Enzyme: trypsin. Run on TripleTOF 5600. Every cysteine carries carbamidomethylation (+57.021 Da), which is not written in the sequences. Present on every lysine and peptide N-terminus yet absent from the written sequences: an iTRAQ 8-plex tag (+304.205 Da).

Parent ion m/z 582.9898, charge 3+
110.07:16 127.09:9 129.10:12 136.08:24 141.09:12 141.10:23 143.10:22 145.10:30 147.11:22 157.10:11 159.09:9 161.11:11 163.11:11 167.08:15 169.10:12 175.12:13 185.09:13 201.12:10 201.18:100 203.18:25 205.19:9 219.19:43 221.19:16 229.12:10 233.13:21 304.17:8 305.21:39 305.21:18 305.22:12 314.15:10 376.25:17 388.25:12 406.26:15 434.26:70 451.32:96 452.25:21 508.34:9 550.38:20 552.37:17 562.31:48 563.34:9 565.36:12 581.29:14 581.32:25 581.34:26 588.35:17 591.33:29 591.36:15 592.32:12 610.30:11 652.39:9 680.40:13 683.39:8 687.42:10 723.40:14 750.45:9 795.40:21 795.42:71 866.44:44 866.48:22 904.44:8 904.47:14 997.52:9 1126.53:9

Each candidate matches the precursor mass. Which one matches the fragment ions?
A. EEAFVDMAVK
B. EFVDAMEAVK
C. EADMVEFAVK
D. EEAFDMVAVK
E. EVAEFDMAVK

EFVDAMEAVK, candidate B. Matched b and y ions by option: 4 for A, 10 for B, 4 for C, 4 for D and 4 for E.

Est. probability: 0.99
Assigned peaks: 451.32 (y1), 550.38 (y2), 750.45 (y4), 434.26 (b1), 581.32 (b2), 680.40 (b3), 795.42 (b4), 866.44 (b5), 997.52 (b6), 1126.53 (b7), 406.26 (a1), 652.39 (a3), 305.21 (whole tag)